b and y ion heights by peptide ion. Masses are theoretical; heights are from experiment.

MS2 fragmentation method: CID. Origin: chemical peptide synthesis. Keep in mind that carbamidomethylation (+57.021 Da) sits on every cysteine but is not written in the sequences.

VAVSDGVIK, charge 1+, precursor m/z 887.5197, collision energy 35
<pre>
picco 260.197: 50 y2;
picco 270.181: 30 b3;
picco 357.213: 20 b4;
picco 359.265: 130 y3;
picco 416.287: 999 y4;
picco 472.240: 140 b5;
picco 529.262: 579 b6;
picco 531.314: 190 y5;
picco 618.346: 440 y6;
picco 628.330: 539 b7;
picco 717.414: 280 y7;
picco 741.414: 280 b8;
picco 788.451: 60 y8
</pre>

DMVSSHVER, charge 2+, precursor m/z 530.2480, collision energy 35
<pre>
picco 175.119: 40 y1;
picco 247.075: 370 b2;
picco 270.648: 40 y4 2+;
picco 304.162: 70 y2;
picco 314.164: 30 y5 2+;
picco 346.143: 120 b3;
picco 357.680: 150 y6 2+;
picco 403.230: 110 y3;
picco 407.214: 619 y7 2+;
picco 433.175: 40 b4;
picco 472.735: 360 y8 2+;
picco 540.289: 160 y4;
picco 627.321: 250 y5;
picco 657.266: 40 b6;
picco 714.353: 999 y6;
picco 756.334: 60 b7;
picco 813.421: 320 y7;
picco 885.377: 70 b8
</pre>

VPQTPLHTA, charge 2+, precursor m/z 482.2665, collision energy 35
<pre>
picco 191.103: 40 y2;
picco 197.128: 40 b2;
picco 269.653: 50 y5 2+;
picco 325.187: 20 b3;
picco 328.162: 30 y3;
picco 384.206: 40 y7 2+;
picco 387.219: 90 b7 2+;
picco 426.235: 70 b4;
picco 432.732: 999 y8 2+;
picco 437.743: 210 b8 2+;
picco 538.298: 120 y5;
picco 636.372: 30 b6;
picco 639.346: 110 y6;
picco 767.405: 90 y7;
picco 773.430: 60 b7;
picco 864.457: 20 y8
</pre>

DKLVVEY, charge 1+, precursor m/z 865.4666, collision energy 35
<pre>
picco 311.124: 40 y2;
picco 357.213: 80 b3;
picco 410.192: 50 y3;
picco 456.282: 549 b4;
picco 509.261: 50 y4;
picco 555.350: 849 b5;
picco 622.345: 70 y5;
picco 684.393: 999 b6;
picco 750.440: 100 y6
</pre>